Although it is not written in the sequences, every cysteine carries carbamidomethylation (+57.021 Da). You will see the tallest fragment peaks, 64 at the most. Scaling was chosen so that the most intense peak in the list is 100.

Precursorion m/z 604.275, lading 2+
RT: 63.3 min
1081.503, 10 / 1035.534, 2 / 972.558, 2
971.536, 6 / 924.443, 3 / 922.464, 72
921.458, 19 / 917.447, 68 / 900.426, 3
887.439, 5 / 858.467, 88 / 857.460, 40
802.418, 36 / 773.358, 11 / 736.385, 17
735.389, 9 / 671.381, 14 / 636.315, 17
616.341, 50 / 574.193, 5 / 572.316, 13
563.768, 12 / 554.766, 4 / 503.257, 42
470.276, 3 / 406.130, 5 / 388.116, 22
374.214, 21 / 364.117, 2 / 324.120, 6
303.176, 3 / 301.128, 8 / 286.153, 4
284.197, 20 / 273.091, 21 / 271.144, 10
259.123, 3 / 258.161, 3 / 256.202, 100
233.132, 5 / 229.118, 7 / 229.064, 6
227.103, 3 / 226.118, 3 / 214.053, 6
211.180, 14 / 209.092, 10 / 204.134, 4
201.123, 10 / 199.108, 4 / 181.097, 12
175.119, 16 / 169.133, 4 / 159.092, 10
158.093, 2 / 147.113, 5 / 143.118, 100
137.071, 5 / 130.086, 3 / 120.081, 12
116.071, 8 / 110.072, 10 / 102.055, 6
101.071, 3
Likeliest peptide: [+42.0106]-TM[+15.9949]DWIEAQR
How sure: 85%
Theoretical neutral mass: 1206.5339 Da
Matched intensity: 31%
Cleavages seen: 7 of 8
Protein: Cytosol aminopeptidase (S-Lap7, Q500X4)
Position in protein: 241-249
Precursor neutral mass: 1206.535 Da
Annotation:
imm. Q 101.071
imm. E 102.055
a1 116.071
y1-NH3 158.093
imm. W 159.092
y1 175.119
b2-CH4SO 227.103
b2-H2O 273.091
y2-NH3 286.153
y2 303.176
y3 374.214
b3-H2O 388.116
b3 406.130
y4 503.257
b4-H2O 574.193
y5 616.341
y6 802.418
y7-NH3 900.426
y7 917.447

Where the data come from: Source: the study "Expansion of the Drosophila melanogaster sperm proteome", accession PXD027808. Organism(s): Drosophila melanogaster. Sperm in LDS buffer with reducing agent, 1D SDS-PAGE, in-gel trypsin digestion; nano C18 EASY-spray column, 120 min acetonitrile gradient; Q Exactive, data-dependent Top 20 MS/MS. The sample: strain: w1118; material: sperm from seminal vesicles; time: 7 days old; medium: cornmeal medium. enzyme=trypsin. Data acquired on Q Exactive.